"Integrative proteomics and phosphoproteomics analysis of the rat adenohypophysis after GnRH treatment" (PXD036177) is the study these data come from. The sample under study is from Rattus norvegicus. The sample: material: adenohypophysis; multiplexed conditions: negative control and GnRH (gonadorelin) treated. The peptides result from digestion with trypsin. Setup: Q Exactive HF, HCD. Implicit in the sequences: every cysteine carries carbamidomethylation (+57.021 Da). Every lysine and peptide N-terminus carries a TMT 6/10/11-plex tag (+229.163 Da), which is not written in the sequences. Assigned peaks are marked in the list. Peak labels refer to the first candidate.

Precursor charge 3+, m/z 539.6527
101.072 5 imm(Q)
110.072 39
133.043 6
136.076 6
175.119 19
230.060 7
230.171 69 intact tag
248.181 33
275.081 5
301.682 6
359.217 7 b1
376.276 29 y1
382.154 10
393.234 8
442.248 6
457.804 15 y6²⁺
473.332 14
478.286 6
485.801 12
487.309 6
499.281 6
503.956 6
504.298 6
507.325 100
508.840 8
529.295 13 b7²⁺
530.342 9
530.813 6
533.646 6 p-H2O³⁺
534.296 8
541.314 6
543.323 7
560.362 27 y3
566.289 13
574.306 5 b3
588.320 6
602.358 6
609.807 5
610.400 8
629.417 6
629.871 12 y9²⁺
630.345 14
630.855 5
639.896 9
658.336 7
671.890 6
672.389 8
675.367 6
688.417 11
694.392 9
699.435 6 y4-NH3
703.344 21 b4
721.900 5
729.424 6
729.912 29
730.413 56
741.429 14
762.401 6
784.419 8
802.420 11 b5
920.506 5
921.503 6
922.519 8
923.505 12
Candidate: ESQEVVRPSK (prob. 0.99)
Mods: only the fixed ones | Elemental formula: C64[13C]8H123N17[15N]2O22 | Theoretical neutral mass: 1615.9299 Da | Bond coverage: 6 of 9 | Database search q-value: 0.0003 | Organism: Rattus norvegicus | Neutral mass: 1615.936 Da | Order not shown by the fragments: S2-Q3, V6-R7, P8-S9